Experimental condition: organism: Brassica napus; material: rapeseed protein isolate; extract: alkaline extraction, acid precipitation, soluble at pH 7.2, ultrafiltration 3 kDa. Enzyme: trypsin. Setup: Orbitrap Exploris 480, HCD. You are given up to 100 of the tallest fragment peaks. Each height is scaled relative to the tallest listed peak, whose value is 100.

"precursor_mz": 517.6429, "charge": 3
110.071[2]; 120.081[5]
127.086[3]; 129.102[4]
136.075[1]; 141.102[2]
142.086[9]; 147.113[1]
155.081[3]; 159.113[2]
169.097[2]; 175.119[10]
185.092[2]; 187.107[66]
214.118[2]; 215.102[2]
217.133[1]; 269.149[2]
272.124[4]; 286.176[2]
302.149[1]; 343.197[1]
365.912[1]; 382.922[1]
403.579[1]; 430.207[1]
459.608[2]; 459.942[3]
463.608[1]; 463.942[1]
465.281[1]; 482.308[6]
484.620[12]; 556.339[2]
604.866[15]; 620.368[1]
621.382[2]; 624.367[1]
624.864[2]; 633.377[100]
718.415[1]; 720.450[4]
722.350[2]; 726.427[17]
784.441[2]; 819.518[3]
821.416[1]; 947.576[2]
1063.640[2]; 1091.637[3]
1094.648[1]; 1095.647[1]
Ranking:
1. VK[Carboxymethyl]GPFQVVRPPLR, moderate
Precursor neutral mass: 1549.907 Da
Peak identities:
* 120.081 = Imm-F
* 127.086 = internal GP-CO
* 155.081 = internal GP
* 175.119 = y_1
* 269.149 = b_2-NH3
* 286.176 = b_2
* 302.149 = internal GPF
* 343.197 = b_3
* 403.579 = y_10 3+
* 430.207 = internal GPFQ
* 465.281 = y_4-NH3
* 482.308 = y_4
* 484.620 = y_12 3+
* 556.339 = y_9 2+
* 604.866 = y_10 2+
* 621.382 = y_5-NH3
* 624.864 = y_11-NH3 2+
* 633.377 = y_11 2+
* 720.450 = y_6-NH3
* 726.427 = y_12 2+
* 819.518 = y_7-NH3
* 947.576 = y_8-NH3
* 1094.648 = y_9-NH3
* 1095.647 = y_9-NH3 isotope